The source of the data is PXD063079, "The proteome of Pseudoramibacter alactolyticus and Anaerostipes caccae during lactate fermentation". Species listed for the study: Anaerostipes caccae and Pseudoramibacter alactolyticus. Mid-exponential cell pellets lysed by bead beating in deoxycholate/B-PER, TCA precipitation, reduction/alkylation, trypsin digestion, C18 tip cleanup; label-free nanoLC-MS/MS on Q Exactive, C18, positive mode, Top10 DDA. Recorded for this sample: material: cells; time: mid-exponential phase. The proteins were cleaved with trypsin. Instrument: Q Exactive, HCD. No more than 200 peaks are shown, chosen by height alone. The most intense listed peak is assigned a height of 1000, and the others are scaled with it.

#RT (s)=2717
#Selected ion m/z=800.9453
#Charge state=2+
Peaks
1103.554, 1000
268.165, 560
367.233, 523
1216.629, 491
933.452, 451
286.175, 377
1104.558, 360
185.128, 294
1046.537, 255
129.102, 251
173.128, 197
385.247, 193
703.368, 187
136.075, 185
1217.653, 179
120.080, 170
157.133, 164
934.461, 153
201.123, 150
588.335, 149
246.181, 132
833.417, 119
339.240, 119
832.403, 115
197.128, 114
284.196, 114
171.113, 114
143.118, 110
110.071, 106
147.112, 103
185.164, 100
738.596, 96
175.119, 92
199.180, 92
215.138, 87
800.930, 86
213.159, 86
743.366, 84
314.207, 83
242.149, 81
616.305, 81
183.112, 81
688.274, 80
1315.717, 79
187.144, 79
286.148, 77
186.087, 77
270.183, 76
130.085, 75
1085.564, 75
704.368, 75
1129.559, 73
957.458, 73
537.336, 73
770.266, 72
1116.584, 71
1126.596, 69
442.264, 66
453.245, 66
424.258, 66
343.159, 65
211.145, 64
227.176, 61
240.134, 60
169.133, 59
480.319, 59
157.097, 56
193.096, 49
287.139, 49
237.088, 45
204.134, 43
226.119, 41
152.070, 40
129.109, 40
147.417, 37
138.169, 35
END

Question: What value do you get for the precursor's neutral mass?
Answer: 1599.876 Da; that is (m/z − 1.00728) times 2.

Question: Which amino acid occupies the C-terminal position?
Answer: Lysine (K).

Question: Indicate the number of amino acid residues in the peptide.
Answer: It has 15 residues.

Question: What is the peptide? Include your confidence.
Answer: ALTVLGLTEDQVDVK (99%)

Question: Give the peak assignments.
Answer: y(1)-H2O+ = 129.102, y(1)-NH3+ = 130.085, int LG-CO = 143.118, y(1)+ = 147.112, a(2)+ = 157.133, int LG = 171.113, int TV-CO = 173.128, int TV-H2O = 183.112, b(2)+ = 185.128, int VL-CO = 185.164, int LT-CO = 187.144, int LT-H2O = 197.128, int TV = 201.123, int VL = 213.159, int LT = 215.138, y(2)+ = 246.181, b(3)-H2O+ = 268.165, int VLG = 270.183, int LGL = 284.196, b(3)+ = 286.175, int LTV = 314.207, int DQV = 343.159, b(4)-H2O+ = 367.233, b(4)+ = 385.247, y(4)-H2O+ = 442.264, b(5)-H2O+ = 480.319, b(6)-H2O+ = 537.336, y(5)+ = 588.335, y(6)+ = 703.368, y(6)+ iso1 = 704.368, y(7)+ = 832.403, y(8)+ = 933.452, y(8)+ iso1 = 934.461, y(9)+ = 1046.537, y(10)+ = 1103.554, y(10)+ iso1 = 1104.558, y(11)+ = 1216.629, y(12)+ = 1315.717

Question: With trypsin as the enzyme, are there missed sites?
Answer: None were missed.

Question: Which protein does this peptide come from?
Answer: RNA-binding protein KhpB (khpB, E6MIM2, Pseudoramibacter alactolyticus), residues 21 to 35.